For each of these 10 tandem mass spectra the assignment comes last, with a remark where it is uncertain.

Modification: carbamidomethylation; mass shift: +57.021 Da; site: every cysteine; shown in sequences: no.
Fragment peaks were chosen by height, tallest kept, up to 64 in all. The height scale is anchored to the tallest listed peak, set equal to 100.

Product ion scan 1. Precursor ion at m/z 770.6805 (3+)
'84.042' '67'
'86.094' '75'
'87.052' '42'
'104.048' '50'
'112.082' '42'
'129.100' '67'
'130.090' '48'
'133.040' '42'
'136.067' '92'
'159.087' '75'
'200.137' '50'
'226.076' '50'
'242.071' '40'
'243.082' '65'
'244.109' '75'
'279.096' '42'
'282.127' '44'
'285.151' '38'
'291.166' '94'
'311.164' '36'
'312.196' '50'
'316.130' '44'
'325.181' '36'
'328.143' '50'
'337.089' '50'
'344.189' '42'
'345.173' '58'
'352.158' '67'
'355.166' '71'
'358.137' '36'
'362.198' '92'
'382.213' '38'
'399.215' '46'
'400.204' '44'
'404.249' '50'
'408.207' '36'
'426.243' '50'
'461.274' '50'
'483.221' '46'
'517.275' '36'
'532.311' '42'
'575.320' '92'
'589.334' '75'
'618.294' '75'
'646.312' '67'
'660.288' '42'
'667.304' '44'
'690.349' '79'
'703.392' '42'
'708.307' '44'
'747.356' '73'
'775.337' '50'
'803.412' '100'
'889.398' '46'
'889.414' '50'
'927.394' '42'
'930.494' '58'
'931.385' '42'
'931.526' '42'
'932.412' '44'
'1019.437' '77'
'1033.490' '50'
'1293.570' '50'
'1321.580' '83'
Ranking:
1. RTVCEENATMEWIDGNIGSK (confidence 0.90)
Chemical formula: C95H152N28O35S2; Mass error: -9.5 ppm; Observed mass: 2309.020 Da
Labelled peaks: 803.412 -> y8; 291.166 -> y3; 575.320 -> y6; 690.349 -> y7; 86.094 -> imm(L/I); 129.100 -> y1-H2O; 404.249 -> y4; 775.337 -> b6; 889.398 -> b7; 667.304 -> y12-NH3²⁺

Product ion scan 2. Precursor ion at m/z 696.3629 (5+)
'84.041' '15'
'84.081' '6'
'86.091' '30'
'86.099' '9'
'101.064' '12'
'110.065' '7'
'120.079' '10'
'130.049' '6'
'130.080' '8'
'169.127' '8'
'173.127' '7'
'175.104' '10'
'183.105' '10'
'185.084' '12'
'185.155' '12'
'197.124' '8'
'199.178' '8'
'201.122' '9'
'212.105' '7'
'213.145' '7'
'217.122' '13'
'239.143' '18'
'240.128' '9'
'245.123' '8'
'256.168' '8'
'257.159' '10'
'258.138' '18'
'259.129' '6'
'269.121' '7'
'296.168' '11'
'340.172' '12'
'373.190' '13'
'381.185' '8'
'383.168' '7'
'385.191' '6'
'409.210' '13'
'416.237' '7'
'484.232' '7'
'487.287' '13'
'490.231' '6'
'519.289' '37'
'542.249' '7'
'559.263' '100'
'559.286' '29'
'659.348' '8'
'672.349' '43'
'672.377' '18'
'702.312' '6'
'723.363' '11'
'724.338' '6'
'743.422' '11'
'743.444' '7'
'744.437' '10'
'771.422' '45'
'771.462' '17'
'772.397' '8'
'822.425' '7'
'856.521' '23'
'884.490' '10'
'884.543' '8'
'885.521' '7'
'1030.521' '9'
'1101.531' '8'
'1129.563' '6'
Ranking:
1. VRGMDIVIVTTANTDEEARELLTQVGM(ox)PFQK (confidence 0.60)
2. none of these (confidence 0.40)
Observed mass: 3476.778 Da
Labelled peaks: 559.263 -> b5; 771.422 -> b7; 672.349 -> b6; 519.289 -> y4; 373.190 -> internal PFQ; 296.168 -> b3-NH3; 723.363 -> y6; 743.422 -> a7; 257.159 -> y2-H2O; 120.079 -> b2-NH3²⁺; 884.490 -> b8; 86.099 -> imm(L/I); 659.348 -> y6-CH4SO; 542.249 -> b5-NH3; 822.425 -> y7; 84.081 -> imm(K-NH3)

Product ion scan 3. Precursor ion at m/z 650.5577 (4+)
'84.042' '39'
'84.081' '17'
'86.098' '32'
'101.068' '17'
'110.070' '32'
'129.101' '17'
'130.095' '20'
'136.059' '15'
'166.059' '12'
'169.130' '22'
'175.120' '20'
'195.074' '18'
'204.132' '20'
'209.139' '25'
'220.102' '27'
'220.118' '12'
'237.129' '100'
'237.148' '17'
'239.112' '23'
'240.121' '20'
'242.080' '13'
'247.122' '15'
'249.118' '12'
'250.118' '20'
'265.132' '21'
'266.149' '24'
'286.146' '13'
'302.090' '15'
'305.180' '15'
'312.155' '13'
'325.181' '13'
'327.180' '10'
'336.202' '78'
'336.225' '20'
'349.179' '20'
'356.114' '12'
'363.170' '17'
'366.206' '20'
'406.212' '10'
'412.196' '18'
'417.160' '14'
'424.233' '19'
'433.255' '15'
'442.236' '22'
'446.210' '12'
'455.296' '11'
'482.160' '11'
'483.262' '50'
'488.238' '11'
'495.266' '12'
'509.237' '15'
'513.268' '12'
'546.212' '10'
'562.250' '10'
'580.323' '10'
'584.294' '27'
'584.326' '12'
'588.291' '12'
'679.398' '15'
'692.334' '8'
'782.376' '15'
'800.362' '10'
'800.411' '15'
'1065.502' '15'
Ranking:
1. VHVFPVQEDGSLQS(ph)PVSEAAHTGK (confidence 0.40)
2. VHVFPVQEDGSLQSPVS(ph)EAAHTGK (confidence 0.40)
3. VHVFPVQEDGS(ph)LQSPVSEAAHTGK (confidence 0.05)
Observed mass: 2598.202 Da
Labelled peaks (best match): 237.129 -> b2; 336.202 -> b3; 483.262 -> b4; 86.098 -> imm(L/I); 110.070 -> imm(H); 209.139 -> a2; 442.236 -> y4; 204.132 -> y2; 424.233 -> y4-H2O; 129.101 -> y1-H2O; 84.081 -> imm(K-NH3); 782.376 -> y8-H2O; 305.180 -> y3; 679.398 -> b6; 495.266 -> y5-H2O; 513.268 -> y5; 584.326 -> y6; 580.323 -> b5

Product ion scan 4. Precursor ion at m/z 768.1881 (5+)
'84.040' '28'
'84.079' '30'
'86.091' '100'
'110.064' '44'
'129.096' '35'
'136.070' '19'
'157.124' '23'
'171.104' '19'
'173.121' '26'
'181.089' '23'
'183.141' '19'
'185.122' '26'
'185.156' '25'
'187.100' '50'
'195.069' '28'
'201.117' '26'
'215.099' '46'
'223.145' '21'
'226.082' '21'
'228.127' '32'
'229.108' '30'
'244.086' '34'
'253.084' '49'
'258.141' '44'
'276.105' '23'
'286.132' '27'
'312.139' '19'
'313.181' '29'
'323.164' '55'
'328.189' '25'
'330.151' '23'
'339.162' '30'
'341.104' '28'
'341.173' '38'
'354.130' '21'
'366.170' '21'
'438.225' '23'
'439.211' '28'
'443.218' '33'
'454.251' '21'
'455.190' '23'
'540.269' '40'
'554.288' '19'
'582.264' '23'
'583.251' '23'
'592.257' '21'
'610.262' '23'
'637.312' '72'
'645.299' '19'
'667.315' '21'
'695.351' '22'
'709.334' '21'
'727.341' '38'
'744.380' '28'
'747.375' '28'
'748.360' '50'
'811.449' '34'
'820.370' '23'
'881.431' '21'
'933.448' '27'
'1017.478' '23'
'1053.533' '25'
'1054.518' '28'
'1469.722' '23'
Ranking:
1. QM(ox)KPGSVIVDVAIDQGGIVETVDHITTHDQPTYEK (confidence 0.90)
Chemical formula: C166H266N44O58S; Mass error: +2.7 ppm; Observed mass: 3835.904 Da
Labelled peaks: 323.164 -> b6²⁺; 748.360 -> y6-NH3; 540.269 -> y4; 727.341 -> b7-NH3; 744.380 -> b7; 747.375 -> y20³⁺; 328.189 -> internal IVD; 1017.478 -> y8; 276.105 -> b2; 1469.722 -> y12; 645.299 -> b6

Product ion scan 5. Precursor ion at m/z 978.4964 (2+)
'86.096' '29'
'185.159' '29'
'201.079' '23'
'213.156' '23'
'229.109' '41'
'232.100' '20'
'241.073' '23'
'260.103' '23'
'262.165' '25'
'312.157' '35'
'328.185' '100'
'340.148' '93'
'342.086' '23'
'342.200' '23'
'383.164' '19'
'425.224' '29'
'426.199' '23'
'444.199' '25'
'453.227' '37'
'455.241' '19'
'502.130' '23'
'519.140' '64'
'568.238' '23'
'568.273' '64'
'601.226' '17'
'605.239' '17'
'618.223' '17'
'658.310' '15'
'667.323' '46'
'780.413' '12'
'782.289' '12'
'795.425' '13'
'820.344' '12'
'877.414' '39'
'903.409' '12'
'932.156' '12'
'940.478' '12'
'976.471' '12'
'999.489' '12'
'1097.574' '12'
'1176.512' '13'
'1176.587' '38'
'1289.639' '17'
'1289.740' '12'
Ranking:
1. (pyro)-QEVLDVLAEVCQDDIVK (confidence 0.90)
Chemical formula: C84H138N20O31S; Mass error: +11.5 ppm; Observed mass: 1954.978 Da
Labelled peaks: 328.185 -> internal VLD; 340.148 -> b3; 667.323 -> b6; 877.414 -> y7; 453.227 -> b4; 312.157 -> a3; 86.096 -> imm(L/I); 342.200 -> internal EVL; 1289.639 -> y11; 780.413 -> b7; 976.471 -> y8

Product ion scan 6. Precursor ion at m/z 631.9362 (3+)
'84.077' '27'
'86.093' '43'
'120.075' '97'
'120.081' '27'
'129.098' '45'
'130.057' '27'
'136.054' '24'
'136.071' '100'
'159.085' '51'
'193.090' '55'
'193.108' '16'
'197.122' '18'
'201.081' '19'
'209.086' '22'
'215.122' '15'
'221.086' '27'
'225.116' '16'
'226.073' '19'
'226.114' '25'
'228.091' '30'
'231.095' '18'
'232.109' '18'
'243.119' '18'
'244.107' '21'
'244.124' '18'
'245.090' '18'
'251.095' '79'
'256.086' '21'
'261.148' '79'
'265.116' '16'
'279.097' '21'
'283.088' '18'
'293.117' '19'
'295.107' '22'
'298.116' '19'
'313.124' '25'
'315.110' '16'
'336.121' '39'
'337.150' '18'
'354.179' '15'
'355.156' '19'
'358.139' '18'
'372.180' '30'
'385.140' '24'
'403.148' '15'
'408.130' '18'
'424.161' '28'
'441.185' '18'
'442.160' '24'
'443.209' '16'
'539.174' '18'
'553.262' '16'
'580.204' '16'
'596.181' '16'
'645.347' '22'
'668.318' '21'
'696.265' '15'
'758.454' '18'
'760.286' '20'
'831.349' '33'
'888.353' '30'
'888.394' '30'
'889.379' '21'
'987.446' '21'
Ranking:
1. DGTENGWFVGYDYENK (confidence 0.90)
Chemical formula: C85H112N20O30; Mass error: +0.8 ppm; Observed mass: 1892.787 Da
Labelled peaks: 831.349 -> y6; 120.081 -> imm(F); 385.140 -> b4-H2O; 987.446 -> y8; 760.286 -> b7; 553.262 -> y4; 403.148 -> b4

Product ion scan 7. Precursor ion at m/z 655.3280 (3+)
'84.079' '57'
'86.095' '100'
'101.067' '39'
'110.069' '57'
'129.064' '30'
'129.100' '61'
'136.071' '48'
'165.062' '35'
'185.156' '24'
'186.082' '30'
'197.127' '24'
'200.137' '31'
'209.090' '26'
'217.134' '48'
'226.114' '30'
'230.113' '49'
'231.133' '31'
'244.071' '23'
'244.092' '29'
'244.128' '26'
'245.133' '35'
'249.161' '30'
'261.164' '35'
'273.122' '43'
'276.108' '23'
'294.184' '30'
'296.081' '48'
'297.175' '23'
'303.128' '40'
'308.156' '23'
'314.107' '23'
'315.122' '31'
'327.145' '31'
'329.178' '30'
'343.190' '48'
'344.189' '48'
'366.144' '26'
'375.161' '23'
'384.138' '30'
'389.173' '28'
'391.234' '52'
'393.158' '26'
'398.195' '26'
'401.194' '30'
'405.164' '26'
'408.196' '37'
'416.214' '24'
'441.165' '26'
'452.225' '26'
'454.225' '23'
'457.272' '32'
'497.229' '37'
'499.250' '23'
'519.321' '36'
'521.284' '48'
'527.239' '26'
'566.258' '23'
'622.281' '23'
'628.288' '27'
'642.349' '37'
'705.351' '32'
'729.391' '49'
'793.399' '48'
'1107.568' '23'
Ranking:
1. TSNITQLVADQSGQIM(ox)NK (confidence 0.90)
Chemical formula: C80H138N24O31S; Mass error: -3.0 ppm; Observed mass: 1962.962 Da
Labelled peaks: 86.095 -> imm(L/I); 521.284 -> y4; 793.399 -> y7; 303.128 -> b3; 408.196 -> y3; 628.288 -> b6-NH3; 244.128 -> y2-NH3; 452.225 -> y8-H2O²⁺; 416.214 -> b4; 499.250 -> b5-H2O

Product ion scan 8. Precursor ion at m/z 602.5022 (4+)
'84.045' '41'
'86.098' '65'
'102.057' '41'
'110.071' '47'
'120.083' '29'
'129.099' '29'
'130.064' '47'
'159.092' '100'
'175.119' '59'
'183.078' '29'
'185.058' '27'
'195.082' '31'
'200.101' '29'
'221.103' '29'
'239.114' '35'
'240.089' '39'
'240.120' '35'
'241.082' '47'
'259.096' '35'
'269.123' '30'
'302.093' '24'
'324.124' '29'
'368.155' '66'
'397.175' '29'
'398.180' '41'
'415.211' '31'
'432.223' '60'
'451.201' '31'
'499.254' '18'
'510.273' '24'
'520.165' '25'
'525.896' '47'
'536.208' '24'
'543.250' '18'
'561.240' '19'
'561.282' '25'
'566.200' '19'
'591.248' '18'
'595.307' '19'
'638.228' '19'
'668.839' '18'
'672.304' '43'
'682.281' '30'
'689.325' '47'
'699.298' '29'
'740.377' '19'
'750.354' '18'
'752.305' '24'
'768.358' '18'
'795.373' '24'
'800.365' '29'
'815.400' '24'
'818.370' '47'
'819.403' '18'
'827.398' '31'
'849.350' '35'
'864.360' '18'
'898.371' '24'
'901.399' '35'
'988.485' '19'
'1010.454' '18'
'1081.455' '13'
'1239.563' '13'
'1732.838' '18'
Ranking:
1. IGETHEGASQM(ox)DWMEQEQER (confidence 0.55)
2. IGETHEGASQMDWM(ox)EQEQER (confidence 0.35)
Observed mass: 2405.980 Da
Labelled peaks (best match): 159.092 -> imm(W); 86.098 -> imm(L/I); 432.223 -> y3; 175.119 -> y1; 110.071 -> imm(H); 689.325 -> y5; 818.370 -> y6; 672.304 -> y5-NH3; 84.045 -> imm(E-H2O); 398.180 -> b8²⁺; 800.365 -> y6-H2O; 795.373 -> b8; 543.250 -> y4-H2O; 1010.454 -> b10

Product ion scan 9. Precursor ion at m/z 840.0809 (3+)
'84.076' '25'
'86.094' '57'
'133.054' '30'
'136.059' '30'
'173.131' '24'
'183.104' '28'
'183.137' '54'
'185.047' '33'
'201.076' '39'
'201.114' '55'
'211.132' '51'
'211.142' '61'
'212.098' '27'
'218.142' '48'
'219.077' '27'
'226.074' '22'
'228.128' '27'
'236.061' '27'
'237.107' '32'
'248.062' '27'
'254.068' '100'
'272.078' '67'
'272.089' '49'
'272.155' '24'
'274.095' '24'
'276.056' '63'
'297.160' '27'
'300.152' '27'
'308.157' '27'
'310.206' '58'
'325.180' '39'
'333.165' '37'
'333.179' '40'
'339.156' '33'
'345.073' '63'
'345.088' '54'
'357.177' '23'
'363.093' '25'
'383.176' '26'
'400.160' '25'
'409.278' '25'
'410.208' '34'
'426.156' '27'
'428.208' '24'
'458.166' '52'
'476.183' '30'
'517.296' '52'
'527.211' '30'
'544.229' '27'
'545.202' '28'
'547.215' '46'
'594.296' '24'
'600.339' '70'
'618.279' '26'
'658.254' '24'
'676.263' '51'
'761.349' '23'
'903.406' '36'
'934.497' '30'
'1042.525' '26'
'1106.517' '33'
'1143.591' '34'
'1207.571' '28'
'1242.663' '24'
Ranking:
1. DCSIAEINPLVVTGDGNVM(ox)ALDAK (confidence 0.90)
Chemical formula: C105H176N28O39S2; Mass error: +4.7 ppm; Observed mass: 2517.221 Da
Labelled peaks: 600.339 -> y6-CH4SO; 345.088 -> b3-H2O; 458.166 -> b4-H2O; 517.296 -> y5; 676.263 -> b6; 547.215 -> b5; 333.179 -> y3; 903.406 -> b8; 1106.517 -> y11; 476.183 -> b4; 1207.571 -> y12; 1042.525 -> y11-CH4SO; 363.093 -> b3; 658.254 -> b6-H2O; 357.177 -> internal EIN

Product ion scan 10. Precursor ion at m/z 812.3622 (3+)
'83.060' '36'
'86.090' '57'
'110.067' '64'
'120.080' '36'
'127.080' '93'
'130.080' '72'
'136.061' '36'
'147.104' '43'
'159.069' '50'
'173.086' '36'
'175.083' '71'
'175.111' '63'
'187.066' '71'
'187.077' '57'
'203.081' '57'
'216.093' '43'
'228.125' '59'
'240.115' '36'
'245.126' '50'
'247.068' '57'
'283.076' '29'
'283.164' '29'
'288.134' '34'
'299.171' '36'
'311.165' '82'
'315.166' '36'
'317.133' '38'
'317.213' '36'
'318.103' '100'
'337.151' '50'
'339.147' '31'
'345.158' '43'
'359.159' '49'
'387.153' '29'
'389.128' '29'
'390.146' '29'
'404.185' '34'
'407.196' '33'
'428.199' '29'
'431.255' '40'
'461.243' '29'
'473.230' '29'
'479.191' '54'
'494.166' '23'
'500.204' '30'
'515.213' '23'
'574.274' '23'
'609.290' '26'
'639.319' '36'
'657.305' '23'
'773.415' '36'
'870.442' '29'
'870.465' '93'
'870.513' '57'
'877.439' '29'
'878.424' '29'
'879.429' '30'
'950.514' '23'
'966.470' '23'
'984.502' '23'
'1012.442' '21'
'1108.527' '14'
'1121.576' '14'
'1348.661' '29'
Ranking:
1. AMDAEAGVMIS(ph)ASHNPVQDNGIK (confidence 0.45)
2. AMDAEAGVMISAS(ph)HNPVQDNGIK (confidence 0.45)
Observed mass: 2434.065 Da
Labelled peaks (best match): 318.103 -> b3; 870.465 -> y8; 203.081 -> b2; 431.255 -> y4; 317.213 -> y3; 773.415 -> y7; 1348.661 -> y13-H3PO4; 657.305 -> y6-NH3; 984.502 -> y9; 1121.576 -> y10

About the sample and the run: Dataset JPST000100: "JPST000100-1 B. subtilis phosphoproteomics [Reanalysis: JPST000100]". The specimen is from Bacillus subtilis. Experimental condition: extract: phosphopeptide enrichment. Digest: trypsin. Instrument | TripleTOF 5600.